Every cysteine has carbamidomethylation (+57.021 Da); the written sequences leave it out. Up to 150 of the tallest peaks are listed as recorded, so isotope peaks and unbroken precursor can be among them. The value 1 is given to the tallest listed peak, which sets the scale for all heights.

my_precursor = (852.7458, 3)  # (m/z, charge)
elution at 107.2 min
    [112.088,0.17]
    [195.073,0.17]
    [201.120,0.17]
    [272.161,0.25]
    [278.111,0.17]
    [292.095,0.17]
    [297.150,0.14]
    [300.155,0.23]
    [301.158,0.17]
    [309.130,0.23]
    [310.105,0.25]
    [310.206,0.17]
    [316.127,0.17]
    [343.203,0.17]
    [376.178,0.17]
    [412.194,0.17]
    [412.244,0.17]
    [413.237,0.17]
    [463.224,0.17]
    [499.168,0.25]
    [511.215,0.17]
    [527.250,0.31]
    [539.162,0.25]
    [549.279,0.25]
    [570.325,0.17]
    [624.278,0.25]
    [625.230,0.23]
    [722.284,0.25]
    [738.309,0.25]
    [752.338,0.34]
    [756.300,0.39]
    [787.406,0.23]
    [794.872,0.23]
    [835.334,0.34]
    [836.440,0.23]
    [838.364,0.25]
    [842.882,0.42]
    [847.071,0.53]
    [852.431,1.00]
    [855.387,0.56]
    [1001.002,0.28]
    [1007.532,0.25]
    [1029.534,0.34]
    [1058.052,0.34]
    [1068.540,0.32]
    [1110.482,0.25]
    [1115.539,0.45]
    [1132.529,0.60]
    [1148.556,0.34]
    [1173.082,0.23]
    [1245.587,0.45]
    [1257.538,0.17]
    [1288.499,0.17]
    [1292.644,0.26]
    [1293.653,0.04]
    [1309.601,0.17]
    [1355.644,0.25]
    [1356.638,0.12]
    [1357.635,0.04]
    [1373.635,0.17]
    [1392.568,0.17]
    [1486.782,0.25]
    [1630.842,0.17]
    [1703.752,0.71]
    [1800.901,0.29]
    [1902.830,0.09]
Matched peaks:
ion	m/z
y4	549.279
y9	1132.529
y10 +I	1245.587
y13²⁺ +SLQ	787.406
y15 +VQ	1800.901
y17²⁺ +SI	1001.002
y18²⁺ +G	1029.534
y19²⁺ +G	1058.052
y20²⁺ +D	1115.539
y21²⁺ +D	1173.082
b9	855.387
y11-H2O	1355.644
b2-NH3	195.073
b3-NH3	310.105
b7-H2O	625.230
b8-H2O	738.309
b9-NH3	838.364
prec-NH3³⁺	847.071
y11-H2O iso1	1356.638
y11-H2O iso2	1357.635
Top hit: NPDDGGSIVQSLQISTM[Oxidation]FTHHQK
ID confidence: almost certain
Precursor error: +3.2 ppm
Matched intensity: 35%
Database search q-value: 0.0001
Precursor neutral mass: 2555.216 Da
Order not shown by the fragments: N1-P2, S7-I8, S11-Q13, S15-T19, H20-K23

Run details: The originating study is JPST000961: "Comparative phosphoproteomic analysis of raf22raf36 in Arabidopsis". Sample species: Arabidopsis thaliana. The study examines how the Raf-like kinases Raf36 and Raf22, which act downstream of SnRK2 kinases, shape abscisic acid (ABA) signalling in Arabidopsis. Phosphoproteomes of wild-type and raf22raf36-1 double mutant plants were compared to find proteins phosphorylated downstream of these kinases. The peptides result from digestion with trypsin. The peptides were measured on TripleTOF 5600.